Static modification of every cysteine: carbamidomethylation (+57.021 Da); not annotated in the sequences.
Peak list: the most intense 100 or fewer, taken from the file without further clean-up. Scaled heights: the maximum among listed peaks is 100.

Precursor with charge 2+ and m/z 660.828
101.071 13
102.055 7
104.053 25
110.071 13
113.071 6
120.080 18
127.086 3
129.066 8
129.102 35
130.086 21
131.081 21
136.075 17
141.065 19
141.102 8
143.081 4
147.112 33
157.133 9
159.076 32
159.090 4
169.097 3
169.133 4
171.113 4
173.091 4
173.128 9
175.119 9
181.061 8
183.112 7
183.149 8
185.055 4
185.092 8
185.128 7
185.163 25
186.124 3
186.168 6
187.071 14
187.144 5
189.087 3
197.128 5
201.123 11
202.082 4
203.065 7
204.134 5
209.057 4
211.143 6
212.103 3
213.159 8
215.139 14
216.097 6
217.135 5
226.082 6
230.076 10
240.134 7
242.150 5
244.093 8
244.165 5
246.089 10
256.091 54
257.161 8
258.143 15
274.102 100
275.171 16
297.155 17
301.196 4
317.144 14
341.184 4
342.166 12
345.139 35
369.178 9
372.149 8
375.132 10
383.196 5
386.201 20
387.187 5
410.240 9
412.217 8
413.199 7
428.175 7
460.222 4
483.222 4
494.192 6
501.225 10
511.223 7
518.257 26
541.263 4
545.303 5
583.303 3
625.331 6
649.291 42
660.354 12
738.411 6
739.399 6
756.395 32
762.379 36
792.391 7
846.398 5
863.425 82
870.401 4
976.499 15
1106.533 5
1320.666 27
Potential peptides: {"ASDALTLMNEQK": 0.99}
Modifications: none
Calculated mass: 1319.6391 Da
Intensity explained: 62%
Backbone bonds with an ion: 9 of 11
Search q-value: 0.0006
Observed mass: 1319.641 Da
Stretches of unproven order: A1-S2, N9-E10
Identified fragments: b3 (274.102), y7 (863.425), b3-H2O (256.091), y5 (649.291), y6 (762.379), y1-H2O (129.102), b4 (345.139), y1 (147.112), b2 (159.076), y4 (518.257), immonium M (104.053), a2 (131.081), y1-NH3 (130.086), y3-H2O (386.201), b2-H2O (141.065), y2 (275.171), y2-NH3 (258.143), a4 (317.144), LT internal (215.139), DA internal (187.071), immonium Q (101.071), MNE internal (375.132), MN internal (246.089), y4-NH3 (501.225), AL-CO internal (157.133), y2-H2O (257.161), NE internal (244.093), NEQ internal (372.149), AL internal (185.128), SD internal (203.065), immonium E (102.055), NE-CO internal (216.097), NE-H2O internal (226.082), LT-CO internal (187.144), y3-NH3 (387.187), y7-NH3 (846.398), LT-H2O internal (197.128), b6-H2O (541.263), SD-H2O internal (185.055), TLMN internal (460.222)

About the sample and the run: The digest was prepared with trypsin. Data acquired on Q Exactive. These are deconvoluted peaks, so an ion of higher charge, the precursor included, can appear at its 1+ m/z.